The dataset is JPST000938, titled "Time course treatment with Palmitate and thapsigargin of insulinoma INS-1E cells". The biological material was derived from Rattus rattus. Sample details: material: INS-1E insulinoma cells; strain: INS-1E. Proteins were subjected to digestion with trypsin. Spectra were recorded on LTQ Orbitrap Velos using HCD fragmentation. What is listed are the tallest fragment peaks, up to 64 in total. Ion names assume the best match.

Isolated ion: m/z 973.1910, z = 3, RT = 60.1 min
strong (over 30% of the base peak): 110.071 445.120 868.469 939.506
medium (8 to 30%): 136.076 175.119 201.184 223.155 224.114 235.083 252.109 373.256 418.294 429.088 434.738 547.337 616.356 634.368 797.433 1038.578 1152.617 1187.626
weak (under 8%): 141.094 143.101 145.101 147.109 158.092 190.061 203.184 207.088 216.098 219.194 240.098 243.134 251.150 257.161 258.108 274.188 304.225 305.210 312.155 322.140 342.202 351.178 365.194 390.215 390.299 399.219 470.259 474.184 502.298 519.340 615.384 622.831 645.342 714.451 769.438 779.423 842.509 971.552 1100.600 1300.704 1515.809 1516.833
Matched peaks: 175.119 is y1 | 274.188 is y2 | 373.256 is y3 | 502.298 is y4 | 615.384 is y5 | 714.451 is y6 | 842.509 is y7 | 971.552 is y8 | 1100.600 is y9 | 1187.626 is y10 | 1300.704 is y11 | 1515.809 is y13 | 418.294 is b1 | 547.337 is b2 | 634.368 is b3 | 797.433 is b4 | 868.469 is b5 | 939.506 is b6 | 1038.578 is b7 | 1152.617 is b8 | 645.342 is b9(2+) | 158.092 is y1-NH3 | 257.161 is y2-NH3 | 616.356 is b3-H2O | 779.423 is b4-H2O | 390.299 is a1 | 519.340 is a2 | 769.438 is a4 | 216.098 is internal SQ | 223.155 is internal HI-CO | 224.114 is internal NH-CO | 240.098 is internal EQ-H2O | 243.134 is internal LE | 251.150 is internal HI | 252.109 is internal NH | 258.108 is internal EQ | 322.140 is internal SYA | 342.202 is internal VLE | 351.178 is internal VNH | 365.194 is internal NHI | 470.259 is internal EQVL | 474.184 is internal SEEQ | 110.071 is imm. H | 136.076 is imm. Y | 305.210 is intact tag | 1516.833 is y13 iso1
What it could be:
#1 [+304.2054]-IESYAAVNHISQLSEEQVLEVVR - 99%
Modifications: an iTRAQ 8-plex tag on the N-terminus
Elemental formula: C121[13C]7H209N34[15N]O42
Calculated monoisotopic mass: 2916.5500 Da
Precursor error: +0.4 ppm
Explained intensity: 78%
Cleavages seen: 21 of 22
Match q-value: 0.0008
From protein: RCG57700, isoform CRA_a (Armh3, A6JHK3)
Protein positions: 604-626